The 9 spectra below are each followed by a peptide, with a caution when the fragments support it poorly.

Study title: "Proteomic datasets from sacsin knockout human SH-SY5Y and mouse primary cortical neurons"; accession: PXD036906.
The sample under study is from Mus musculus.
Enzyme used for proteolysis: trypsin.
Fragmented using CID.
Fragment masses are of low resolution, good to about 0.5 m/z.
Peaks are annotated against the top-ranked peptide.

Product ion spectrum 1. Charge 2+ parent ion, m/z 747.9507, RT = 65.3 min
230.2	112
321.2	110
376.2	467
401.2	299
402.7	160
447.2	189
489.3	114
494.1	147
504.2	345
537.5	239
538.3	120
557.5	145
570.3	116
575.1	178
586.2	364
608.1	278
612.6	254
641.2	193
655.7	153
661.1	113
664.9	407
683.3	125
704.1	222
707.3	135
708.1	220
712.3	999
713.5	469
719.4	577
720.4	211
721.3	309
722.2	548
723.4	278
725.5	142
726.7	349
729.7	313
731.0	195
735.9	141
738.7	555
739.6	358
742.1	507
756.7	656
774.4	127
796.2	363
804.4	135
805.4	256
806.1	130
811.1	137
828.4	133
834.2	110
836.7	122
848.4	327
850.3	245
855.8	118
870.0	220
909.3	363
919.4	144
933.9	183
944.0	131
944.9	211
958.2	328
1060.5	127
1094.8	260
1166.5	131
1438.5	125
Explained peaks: 376.2 y1+ +K(tmt) | 489.3 y2+ +L | 909.3 y6+ | 1166.5 y9+ +AAD | 586.2 b4+ | 834.2 b6+ +TF | 738.7 precursor-H2O++
Candidate: (tmt)-VAADTFTALK(tmt) - 40%

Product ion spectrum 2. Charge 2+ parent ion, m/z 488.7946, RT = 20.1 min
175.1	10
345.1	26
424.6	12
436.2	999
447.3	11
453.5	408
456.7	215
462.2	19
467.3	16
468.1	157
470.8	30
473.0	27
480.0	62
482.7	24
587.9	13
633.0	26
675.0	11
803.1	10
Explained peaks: no assignments
Candidate: unidentified

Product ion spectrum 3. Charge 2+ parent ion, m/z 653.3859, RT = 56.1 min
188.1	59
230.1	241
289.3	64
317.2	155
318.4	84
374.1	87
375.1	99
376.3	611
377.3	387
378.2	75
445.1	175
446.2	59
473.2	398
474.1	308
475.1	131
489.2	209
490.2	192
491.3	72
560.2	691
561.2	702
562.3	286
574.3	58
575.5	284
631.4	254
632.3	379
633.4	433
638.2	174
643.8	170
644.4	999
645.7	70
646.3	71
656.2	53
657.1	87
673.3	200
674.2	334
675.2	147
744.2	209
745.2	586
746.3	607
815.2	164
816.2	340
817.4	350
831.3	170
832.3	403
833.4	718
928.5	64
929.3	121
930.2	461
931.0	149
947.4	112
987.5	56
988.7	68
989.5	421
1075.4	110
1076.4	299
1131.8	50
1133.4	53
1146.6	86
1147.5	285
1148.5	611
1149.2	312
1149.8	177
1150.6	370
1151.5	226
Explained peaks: 376.3 y1+ +K(tmt) | 561.2 y4+ +GGA | 675.2 y5+ +N | 746.3 y6+ +A | 833.4 y7+ +S | 989.5 y8+ +R | 317.2 b1+ +(tmt)-S | 473.2 b2+ +R | 560.2 b3+ +S | 631.4 b4+ +A | 745.2 b5+ +N | 815.2 y7-H2O+ | 445.1 a2+ | 831.3 a7+ | 644.4 precursor-H2O++ | 562.3 y4+ iso1
Candidate: (tmt)-SRSANGGAK(tmt) - 65%

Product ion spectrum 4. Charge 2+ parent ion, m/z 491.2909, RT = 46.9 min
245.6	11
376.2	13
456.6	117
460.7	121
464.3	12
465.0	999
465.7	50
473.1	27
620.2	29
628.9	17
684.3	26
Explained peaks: no assignments
Candidate: no confident match

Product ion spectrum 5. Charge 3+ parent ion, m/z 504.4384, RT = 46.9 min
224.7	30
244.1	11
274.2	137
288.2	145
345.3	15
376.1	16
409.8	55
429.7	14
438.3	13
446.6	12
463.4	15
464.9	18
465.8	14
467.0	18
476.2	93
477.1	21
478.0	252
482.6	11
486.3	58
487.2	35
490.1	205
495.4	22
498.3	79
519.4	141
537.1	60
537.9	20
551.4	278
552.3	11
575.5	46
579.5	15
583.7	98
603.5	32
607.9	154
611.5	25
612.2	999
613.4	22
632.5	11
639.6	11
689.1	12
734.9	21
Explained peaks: no assignments
Candidate: no reliable match

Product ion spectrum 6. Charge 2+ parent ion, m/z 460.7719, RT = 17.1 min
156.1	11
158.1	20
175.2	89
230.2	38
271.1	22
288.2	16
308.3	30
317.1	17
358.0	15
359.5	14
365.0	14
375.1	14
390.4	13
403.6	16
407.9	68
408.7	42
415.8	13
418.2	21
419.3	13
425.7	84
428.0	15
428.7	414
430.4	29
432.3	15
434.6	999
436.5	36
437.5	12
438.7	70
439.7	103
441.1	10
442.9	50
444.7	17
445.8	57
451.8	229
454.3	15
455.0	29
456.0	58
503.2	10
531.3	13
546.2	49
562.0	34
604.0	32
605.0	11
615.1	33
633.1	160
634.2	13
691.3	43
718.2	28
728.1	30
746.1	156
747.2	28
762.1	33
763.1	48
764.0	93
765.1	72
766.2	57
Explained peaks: 175.2 y1+ +R | 546.2 b4+ | 633.1 b5+ +S | 746.1 b6+ +I | 271.1 y2-NH3+ | 615.1 b5-H2O+ | 451.8 precursor-H2O++ | 634.2 b5+ iso1 | 747.2 b6+ iso1
Candidate: (tmt)-SGTASIR - 30%; (tmt)-SGTASLR - 30%
The I/L forms fit the peaks equally well.

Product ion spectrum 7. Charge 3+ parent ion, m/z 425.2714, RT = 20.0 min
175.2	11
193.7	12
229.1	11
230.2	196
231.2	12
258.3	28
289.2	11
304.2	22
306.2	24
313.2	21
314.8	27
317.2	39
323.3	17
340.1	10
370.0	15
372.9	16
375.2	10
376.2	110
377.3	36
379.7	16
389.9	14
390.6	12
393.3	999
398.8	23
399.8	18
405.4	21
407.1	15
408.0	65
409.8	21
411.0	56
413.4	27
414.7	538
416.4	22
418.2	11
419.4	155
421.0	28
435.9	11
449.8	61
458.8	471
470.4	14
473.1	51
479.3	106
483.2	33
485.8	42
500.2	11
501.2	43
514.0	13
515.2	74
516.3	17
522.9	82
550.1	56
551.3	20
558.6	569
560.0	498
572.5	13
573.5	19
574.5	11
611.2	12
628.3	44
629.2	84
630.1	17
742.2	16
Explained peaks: 376.2 y1+ +K(tmt) | 479.3 y6++ | 317.2 b1+ +(tmt)-S | 501.2 b3+ +PS | 629.2 b4+ +Q | 449.8 b6++ +LR | 483.2 b3-H2O+ | 419.4 precursor-H2O+++ | 377.3 y1+ iso1 | 630.1 b4+ iso1
Candidate: (tmt)-SPSQLRK(tmt) - 70%

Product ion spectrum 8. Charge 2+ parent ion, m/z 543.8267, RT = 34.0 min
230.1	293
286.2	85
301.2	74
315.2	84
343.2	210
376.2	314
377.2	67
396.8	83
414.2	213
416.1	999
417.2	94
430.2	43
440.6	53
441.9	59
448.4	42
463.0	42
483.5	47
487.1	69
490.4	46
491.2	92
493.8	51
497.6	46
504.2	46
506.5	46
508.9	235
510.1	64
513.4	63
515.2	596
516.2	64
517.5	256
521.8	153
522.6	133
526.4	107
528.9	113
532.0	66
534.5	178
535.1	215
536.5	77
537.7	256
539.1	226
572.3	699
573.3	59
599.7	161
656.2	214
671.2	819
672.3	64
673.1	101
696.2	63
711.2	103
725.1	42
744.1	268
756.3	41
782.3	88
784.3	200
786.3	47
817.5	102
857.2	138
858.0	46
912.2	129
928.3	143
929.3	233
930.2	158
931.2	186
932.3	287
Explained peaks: 673.1 y5+ | 744.1 y6+ +A | 343.2 b1+ +(tmt)-I | 414.2 b2+ +A | 656.2 b4+ +EL | 784.3 b5+ +Q | 912.2 b6+ +Q | 315.2 a1+ | 515.2 a3+ | 756.3 a5+ | 534.5 precursor-H2O++
Candidate: (tmt)-IAELQQR - 25%; (ac)-IIM(ox)VRLQR - 15%
The evidence is split between these peptides.

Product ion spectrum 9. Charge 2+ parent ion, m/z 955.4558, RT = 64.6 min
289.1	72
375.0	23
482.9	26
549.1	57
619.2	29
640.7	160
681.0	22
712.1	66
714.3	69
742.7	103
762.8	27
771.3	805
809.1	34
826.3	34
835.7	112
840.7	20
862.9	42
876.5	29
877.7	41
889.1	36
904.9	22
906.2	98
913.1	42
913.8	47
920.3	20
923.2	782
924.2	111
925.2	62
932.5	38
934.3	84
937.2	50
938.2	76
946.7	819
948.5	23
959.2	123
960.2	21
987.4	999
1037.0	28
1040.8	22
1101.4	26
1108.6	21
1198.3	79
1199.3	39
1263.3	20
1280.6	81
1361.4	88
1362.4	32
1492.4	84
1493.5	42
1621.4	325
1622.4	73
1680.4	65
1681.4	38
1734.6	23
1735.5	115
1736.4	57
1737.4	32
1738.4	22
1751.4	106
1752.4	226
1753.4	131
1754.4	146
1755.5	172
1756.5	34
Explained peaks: no assignments
Candidate: no confident match